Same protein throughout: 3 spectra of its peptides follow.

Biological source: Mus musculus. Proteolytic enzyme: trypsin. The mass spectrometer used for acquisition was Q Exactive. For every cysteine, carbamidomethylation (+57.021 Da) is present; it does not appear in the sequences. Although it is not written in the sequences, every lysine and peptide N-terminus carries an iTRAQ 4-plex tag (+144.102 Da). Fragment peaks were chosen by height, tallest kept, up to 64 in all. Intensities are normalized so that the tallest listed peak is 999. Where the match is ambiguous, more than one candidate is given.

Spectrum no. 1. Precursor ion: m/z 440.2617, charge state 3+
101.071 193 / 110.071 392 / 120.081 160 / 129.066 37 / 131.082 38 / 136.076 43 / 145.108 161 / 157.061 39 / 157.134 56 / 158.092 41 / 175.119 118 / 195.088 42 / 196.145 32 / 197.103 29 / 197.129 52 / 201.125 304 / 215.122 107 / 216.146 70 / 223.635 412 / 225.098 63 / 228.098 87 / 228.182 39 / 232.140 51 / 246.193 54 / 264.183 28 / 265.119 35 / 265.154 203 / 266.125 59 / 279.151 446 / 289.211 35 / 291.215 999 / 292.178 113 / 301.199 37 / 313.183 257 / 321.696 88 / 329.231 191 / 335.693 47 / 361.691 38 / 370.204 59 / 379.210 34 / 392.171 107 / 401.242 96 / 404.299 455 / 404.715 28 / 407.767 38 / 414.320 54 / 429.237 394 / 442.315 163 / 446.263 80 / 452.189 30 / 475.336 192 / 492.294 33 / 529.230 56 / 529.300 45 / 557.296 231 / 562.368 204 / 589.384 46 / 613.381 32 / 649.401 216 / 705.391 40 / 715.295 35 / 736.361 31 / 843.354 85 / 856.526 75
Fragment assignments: 291.215 [y1 +K], 404.299 [y2 +I], 475.336 [y3 +A], 562.368 [y4 +S], 649.401 [y5 +S], 292.178 [b1 +F], 429.237 [b2 +H], 215.122 [b2++], 557.296 [b3 +Q], 279.151 [b3++], 335.693 [b4++ +L], 379.210 [b5++ +S], 370.204 [b5-H2O++], 264.183 [a1], 401.242 [a2], 529.300 [a3], 201.125 [int(LS)], 266.125 [int(HQ)], 101.071 [imm. Q], 110.071 [imm. H], 120.081 [imm. F], 145.108 [tag ion]
Proposed peptide: FHQLSSAIK - 99%

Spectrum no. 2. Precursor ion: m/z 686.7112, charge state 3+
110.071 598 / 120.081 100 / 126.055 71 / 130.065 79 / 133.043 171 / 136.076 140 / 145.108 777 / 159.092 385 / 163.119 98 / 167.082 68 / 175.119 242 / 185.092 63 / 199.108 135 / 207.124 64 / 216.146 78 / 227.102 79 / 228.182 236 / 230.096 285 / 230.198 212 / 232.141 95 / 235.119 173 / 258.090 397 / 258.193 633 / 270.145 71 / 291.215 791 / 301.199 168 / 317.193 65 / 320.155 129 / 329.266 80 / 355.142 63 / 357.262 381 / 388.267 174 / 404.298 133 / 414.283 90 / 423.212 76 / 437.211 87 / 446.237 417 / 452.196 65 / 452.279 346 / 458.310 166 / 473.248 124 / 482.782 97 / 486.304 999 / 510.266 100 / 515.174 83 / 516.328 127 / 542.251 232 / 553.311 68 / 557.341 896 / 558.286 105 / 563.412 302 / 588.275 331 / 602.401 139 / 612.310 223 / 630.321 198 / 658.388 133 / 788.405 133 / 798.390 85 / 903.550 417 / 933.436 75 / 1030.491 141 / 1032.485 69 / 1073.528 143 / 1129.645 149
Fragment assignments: 291.215 [y1 +K], 563.412 [y2 +K], 903.550 [y6], 452.279 [y6++], 1129.645 [y8 +PE], 216.146 [b1 +A], 317.193 [b2 +T], 446.237 [b3 +E], 630.321 [b5 +PS], 612.310 [b5-H2O], 798.390 [b6-H2O], 159.092 [imm. W], 145.108 [tag ion]
Proposed peptide: ATEPSWIPEPGADKK - 99%

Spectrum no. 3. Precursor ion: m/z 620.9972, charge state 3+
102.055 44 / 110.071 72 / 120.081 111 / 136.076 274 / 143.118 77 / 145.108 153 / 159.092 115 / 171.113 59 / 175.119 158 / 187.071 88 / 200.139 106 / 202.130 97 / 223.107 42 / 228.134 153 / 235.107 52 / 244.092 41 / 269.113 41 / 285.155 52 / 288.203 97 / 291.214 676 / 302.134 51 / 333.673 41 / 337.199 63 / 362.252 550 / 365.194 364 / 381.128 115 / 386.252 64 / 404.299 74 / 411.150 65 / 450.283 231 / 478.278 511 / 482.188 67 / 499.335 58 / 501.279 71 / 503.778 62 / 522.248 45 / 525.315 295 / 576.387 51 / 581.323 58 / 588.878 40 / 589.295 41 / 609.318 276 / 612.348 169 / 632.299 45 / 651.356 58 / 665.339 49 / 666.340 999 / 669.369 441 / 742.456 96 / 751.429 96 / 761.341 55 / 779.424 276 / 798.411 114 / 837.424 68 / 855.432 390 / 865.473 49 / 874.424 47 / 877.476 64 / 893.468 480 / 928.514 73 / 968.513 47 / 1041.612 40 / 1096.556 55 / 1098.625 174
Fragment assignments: 291.214 [y1 +K], 362.252 [y2 +A], 525.315 [y3 +Y], 612.348 [y4 +S], 669.369 [y5 +G], 798.411 [y6 +E], 855.432 [y7 +G], 968.513 [y8 +L], 202.130 [b1 +G], 365.194 [b2 +Y], 478.278 [b3 +I], 609.318 [b4 +M], 666.340 [b5 +G], 779.424 [b6 +I], 893.468 [b7 +N], 651.356 [y5-H2O], 837.424 [y7-H2O], 337.199 [a2], 450.283 [a3], 581.323 [a4], 751.429 [a6], 865.473 [a7], 143.118 [int(GI-CO)], 171.113 [int(GI)], 187.071 [int(GE)], 200.139 [int(IN-CO)], 228.134 [int(IN)], 235.107 [int(YA)], 244.092 [int(GEG)], 285.155 [int(GIN)], 102.055 [imm. E], 136.076 [imm. Y], 145.108 [tag ion]
Proposed peptide: GYIMGINLGEGSYAK - 99%

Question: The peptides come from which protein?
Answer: Testis-specific serine/threonine-protein kinase 1 (Tssk1b, Q61241).

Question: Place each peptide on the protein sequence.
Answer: GYIMGINLGEGSYAK (11-25), FHQLSSAIK (117-125), ATEPSWIPEPGADKK (293-307).

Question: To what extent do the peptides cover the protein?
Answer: 39 of 365 residues (11%).